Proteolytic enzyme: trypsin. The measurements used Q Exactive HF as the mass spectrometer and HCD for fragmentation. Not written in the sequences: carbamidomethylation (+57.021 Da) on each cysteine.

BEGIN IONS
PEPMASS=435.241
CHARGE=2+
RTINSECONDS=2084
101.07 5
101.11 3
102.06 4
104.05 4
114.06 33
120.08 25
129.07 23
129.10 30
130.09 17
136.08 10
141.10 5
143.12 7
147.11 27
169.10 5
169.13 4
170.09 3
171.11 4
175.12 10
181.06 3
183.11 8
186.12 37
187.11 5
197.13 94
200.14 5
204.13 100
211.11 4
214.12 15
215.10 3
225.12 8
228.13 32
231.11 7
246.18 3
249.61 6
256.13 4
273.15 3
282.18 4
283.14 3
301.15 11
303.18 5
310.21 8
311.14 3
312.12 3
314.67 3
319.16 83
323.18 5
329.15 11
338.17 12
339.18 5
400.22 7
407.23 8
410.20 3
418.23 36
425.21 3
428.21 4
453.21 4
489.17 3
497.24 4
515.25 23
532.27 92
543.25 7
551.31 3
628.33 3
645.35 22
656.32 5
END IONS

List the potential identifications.
(pyro)-QIINVDGK (prob. 0.99)

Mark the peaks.
101.07,Q immonium
101.11,K immonium
129.10,y(1)-H2O+
130.09,y(1)-NH3+
147.11,y(1)+
186.12,y(2)-H2O+
187.11,y(2)-NH3+
197.13,a(2)+
200.14,internal-IN-CO
204.13,y(2)+
214.12,internal-NV
215.10,internal-VD
225.12,b(2)+
228.13,internal-IN
301.15,y(3)-H2O+
310.21,a(3)+
314.67,y(6)-NH3++
319.16,y(3)+
323.18,y(6)++
329.15,internal-NVD
400.22,y(4)-H2O+
418.23,y(4)+
515.25,y(5)-NH3+
532.27,y(5)+
551.31,b(5)+
628.33,y(6)-NH3+
645.35,y(6)+

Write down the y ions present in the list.
y1, y2, y3, y4, y5 and y6.